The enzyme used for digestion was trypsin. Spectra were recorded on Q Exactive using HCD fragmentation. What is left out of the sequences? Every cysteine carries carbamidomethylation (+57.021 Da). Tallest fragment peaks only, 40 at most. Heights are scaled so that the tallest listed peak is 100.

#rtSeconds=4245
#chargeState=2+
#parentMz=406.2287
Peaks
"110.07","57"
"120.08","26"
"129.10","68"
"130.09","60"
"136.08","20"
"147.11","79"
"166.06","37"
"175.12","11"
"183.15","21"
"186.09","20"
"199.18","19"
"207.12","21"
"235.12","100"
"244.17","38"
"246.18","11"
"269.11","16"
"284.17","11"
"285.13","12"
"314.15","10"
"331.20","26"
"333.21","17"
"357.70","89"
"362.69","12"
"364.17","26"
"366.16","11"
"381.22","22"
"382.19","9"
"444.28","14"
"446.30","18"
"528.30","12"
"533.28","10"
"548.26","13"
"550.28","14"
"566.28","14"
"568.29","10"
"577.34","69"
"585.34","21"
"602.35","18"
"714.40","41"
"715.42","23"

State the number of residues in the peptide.
Peptide length = 7 residues.

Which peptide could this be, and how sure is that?
PHMLSVK
Estimated probability: 99%

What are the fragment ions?
| m/z | ion |
|---|---|
| 147.11 | y1 |
| 246.18 | y2 |
| 333.21 | y3 |
| 446.30 | y4 |
| 577.34 | y5 |
| 714.40 | y6 |
| 357.70 | y6²⁺ |
| 235.12 | b2 |
| 366.16 | b3 |
| 566.28 | b5 |
| 129.10 | y1-H2O |
| 130.09 | y1-NH3 |
| 548.26 | b5-H2O |
| 207.12 | a2 |
| 269.11 | HM internal |
| 382.19 | HML internal |
| 110.07 | immonium H |

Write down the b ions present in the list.
b2, b3 and b5.

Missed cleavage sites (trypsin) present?
Missed cleavages: none.